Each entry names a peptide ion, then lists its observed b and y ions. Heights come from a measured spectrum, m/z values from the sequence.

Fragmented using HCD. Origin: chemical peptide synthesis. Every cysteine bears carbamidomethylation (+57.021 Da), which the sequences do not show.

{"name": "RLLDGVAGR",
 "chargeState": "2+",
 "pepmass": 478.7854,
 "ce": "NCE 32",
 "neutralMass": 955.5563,
 "peakList": [[175.119, 30, "y1"], [232.140, 2, "y2"], [270.192, 2, "b2"], [303.178, 3, "y3"], [383.277, 4, "b3"], [402.246, 1, "y4"], [459.267, 100, "y5"], [498.303, 71, "b4"], [555.325, 11, "b5"], [574.294, 13, "y6"], [654.393, 19, "b6"], [687.378, 19, "y7"], [725.430, 14, "b7"], [782.452, 15, "b8"], [800.462, 30, "y8"]]}

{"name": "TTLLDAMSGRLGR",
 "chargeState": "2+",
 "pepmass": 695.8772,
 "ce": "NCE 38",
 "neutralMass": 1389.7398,
 "peakList": [[175.119, 39, "y1"], [203.103, 34, "b2"], [232.140, 6, "y2"], [316.187, 11, "b3"], [345.224, 7, "y3"], [388.713, 4, "y7^2"], [424.232, 100, "y8^2"], [481.745, 9, "y9^2"], [538.287, 7, "y10^2"], [594.830, 21, "y11^2"], [645.353, 15, "y12^2"], [776.420, 9, "y7"], [847.457, 14, "y8"], [962.484, 18, "y9"], [1046.530, 3, "b10"], [1075.568, 8, "y10"], [1188.652, 7, "y11"], [1216.635, 3, "b12"]]}

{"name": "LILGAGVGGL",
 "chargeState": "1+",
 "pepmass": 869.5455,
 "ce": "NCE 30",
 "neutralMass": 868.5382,
 "peakList": [[132.102, 16, "y1"], [189.123, 15, "y2"], [227.175, 100, "b2"], [246.145, 69, "y3"], [340.259, 18, "b3"], [345.213, 31, "y4"], [397.281, 33, "b4"], [402.235, 56, "y5"], [468.318, 30, "b5"], [473.272, 41, "y6"], [525.340, 93, "b6"], [530.293, 64, "y7"], [624.408, 41, "b7"], [643.377, 80, "y8"], [681.429, 13, "b8"], [738.451, 15, "b9"]]}

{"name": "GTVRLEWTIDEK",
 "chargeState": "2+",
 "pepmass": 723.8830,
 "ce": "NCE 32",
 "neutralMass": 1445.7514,
 "peakList": [[147.113, 31, "y1"], [258.145, 52, "b3"], [276.155, 61, "y2"], [391.182, 39, "y3"], [414.246, 7, "b4"], [421.730, 2, "b7^2"], [472.253, 5, "b8^2"], [504.266, 10, "y4"], [527.330, 4, "b5"], [586.309, 3, "b10^2"], [605.314, 9, "y5"], [644.848, 2, "y10^2"], [656.373, 24, "b6"], [791.393, 9, "y6"], [842.452, 20, "b7"], [920.436, 3, "y7"], [943.500, 31, "b8"], [1033.520, 4, "y8"], [1056.584, 28, "b9"], [1171.611, 100, "b10"], [1300.653, 28, "b11"]]}

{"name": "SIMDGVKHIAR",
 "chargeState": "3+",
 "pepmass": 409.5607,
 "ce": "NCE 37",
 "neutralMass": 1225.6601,
 "peakList": [[175.119, 37, "y1"], [201.123, 14, "b2"], [246.156, 23, "y2"], [248.653, 20, "y4^2"], [312.701, 14, "y5^2"], [359.240, 37, "y3"], [362.235, 3, "y6^2"], [390.746, 21, "y7^2"], [448.259, 15, "y8^2"], [496.299, 100, "y4"], [513.779, 9, "y9^2"], [624.394, 60, "y5"], [723.462, 5, "y6"], [780.484, 21, "y7"], [895.511, 16, "y8"]]}

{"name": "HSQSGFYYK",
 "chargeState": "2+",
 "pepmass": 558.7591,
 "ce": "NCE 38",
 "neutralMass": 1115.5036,
 "peakList": [[147.113, 100, "y1"], [225.098, 79, "b2"], [310.176, 93, "y2"], [353.157, 15, "b3"], [440.189, 9, "b4"], [473.239, 35, "y3"], [497.210, 51, "b5"], [620.308, 8, "y4"], [644.279, 88, "b6"], [677.329, 8, "y5"], [764.361, 16, "y6"], [807.342, 26, "b7"], [892.420, 4, "y7"], [970.405, 2, "b8"], [979.452, 18, "y8"]]}

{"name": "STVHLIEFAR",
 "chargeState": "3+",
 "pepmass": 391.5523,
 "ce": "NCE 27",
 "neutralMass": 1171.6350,
 "peakList": [[175.119, 21, "y1"], [189.087, 18, "b2"], [197.116, 4, "y3^2"], [213.111, 1, "b4^2"], [246.156, 22, "y2"], [269.653, 2, "b5^2"], [318.179, 1, "y5^2"], [393.224, 69, "y3"], [425.214, 25, "b4"], [443.251, 100, "y7^2"], [492.785, 36, "y8^2"], [522.267, 98, "y4"], [538.298, 31, "b5"], [543.309, 19, "y9^2"], [635.351, 57, "y5"], [651.382, 8, "b6"], [748.435, 69, "y6"], [780.425, 3, "b7"], [885.494, 8, "y7"]]}

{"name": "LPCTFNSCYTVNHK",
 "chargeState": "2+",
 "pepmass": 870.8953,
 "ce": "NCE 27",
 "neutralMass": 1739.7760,
 "peakList": [[147.113, 11, "y1"], [211.144, 10, "b2"], [284.172, 18, "y2"], [371.175, 10, "b3"], [398.215, 21, "y3"], [472.222, 11, "b4"], [598.331, 10, "y5"], [733.334, 7, "b6"], [761.394, 7, "y6"], [765.827, 27, "y12^2"], [797.842, 14, "b13^2"], [814.353, 100, "y13^2"], [921.425, 12, "y7"], [1008.457, 15, "y8"], [1122.500, 24, "y9"], [1269.568, 19, "y10"], [1343.576, 6, "b11"], [1370.616, 21, "y11"], [1457.619, 6, "b12"], [1530.646, 18, "y12"]]}

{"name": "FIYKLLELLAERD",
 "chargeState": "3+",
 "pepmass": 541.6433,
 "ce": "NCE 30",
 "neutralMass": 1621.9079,
 "peakList": [[134.045, 5, "y1"], [261.160, 18, "b2"], [290.146, 6, "y2"], [302.158, 7, "y5^2"], [419.188, 26, "y3"], [454.268, 7, "b7^2"], [490.226, 100, "y4"], [600.353, 10, "y10^2"], [603.310, 68, "y5"], [665.402, 8, "b5"], [681.885, 27, "y11^2"], [716.394, 25, "y6"], [778.486, 10, "b6"], [845.436, 12, "y7"], [907.529, 30, "b7"], [958.520, 16, "y8"], [1020.613, 16, "b8"], [1071.604, 15, "y9"]]}

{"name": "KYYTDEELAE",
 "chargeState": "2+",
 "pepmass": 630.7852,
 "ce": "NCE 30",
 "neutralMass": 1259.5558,
 "peakList": [[148.060, 100, "y1"], [219.098, 86, "y2"], [292.166, 3, "b2"], [332.182, 4, "y3"], [400.677, 2, "b6^2"], [455.229, 9, "b3"], [465.198, 4, "b7^2"], [556.277, 5, "b4"], [671.304, 12, "b5"], [800.346, 18, "b6"], [929.389, 86, "b7"], [1042.473, 47, "b8"], [1113.510, 17, "b9"]]}

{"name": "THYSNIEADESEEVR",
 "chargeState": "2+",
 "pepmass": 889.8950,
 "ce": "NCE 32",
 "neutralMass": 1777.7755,
 "peakList": [[175.119, 11, "y1"], [239.114, 100, "b2"], [274.187, 14, "y2"], [402.177, 42, "b3"], [403.230, 4, "y3"], [489.209, 3, "b4"], [603.252, 9, "b5"], [619.305, 10, "y5"], [716.336, 9, "b6"], [748.347, 21, "y6"], [839.371, 14, "y14^2"], [845.379, 6, "b7"], [863.374, 12, "y7"], [934.411, 22, "y8"], [1031.443, 2, "b9"], [1063.454, 40, "y9"], [1176.538, 16, "y10"], [1290.581, 19, "y11"], [1377.613, 61, "y12"], [1505.603, 2, "b13"], [1540.676, 72, "y13"]]}

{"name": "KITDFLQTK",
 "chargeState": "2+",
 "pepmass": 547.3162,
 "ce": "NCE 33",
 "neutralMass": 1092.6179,
 "peakList": [[147.113, 15, "y1"], [242.186, 11, "b2"], [248.160, 19, "y2"], [343.234, 2, "b3"], [376.219, 13, "y3"], [458.261, 5, "b4"], [489.303, 11, "y4"], [636.372, 21, "y5"], [718.413, 7, "b6"], [751.398, 15, "y6"], [846.472, 5, "b7"], [852.446, 100, "y7"], [947.520, 6, "b8"], [965.530, 37, "y8"]]}

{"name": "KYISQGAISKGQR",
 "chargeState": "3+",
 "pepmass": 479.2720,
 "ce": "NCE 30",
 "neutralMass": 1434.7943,
 "peakList": [[175.119, 10, "y1"], [244.651, 5, "y4^2"], [288.167, 20, "y5^2"], [292.166, 9, "b2"], [303.178, 2, "y2"], [310.674, 2, "b5^2"], [339.184, 8, "b6^2"], [344.709, 13, "y6^2"], [360.199, 49, "y3"], [374.703, 3, "b7^2"], [380.227, 6, "y7^2"], [405.250, 7, "b3"], [408.738, 13, "y8^2"], [472.767, 19, "y9^2"], [488.294, 27, "y4"], [492.282, 3, "b4"], [516.283, 100, "y10^2"], [572.825, 98, "y11^2"], [575.326, 95, "y5"], [654.357, 82, "y12^2"], [677.362, 18, "b6"], [688.410, 32, "y6"], [748.399, 26, "b7"], [759.447, 9, "y7"], [816.469, 31, "y8"], [861.483, 6, "b8"], [944.527, 6, "y9"], [948.515, 2, "b9"], [1031.559, 21, "y10"]]}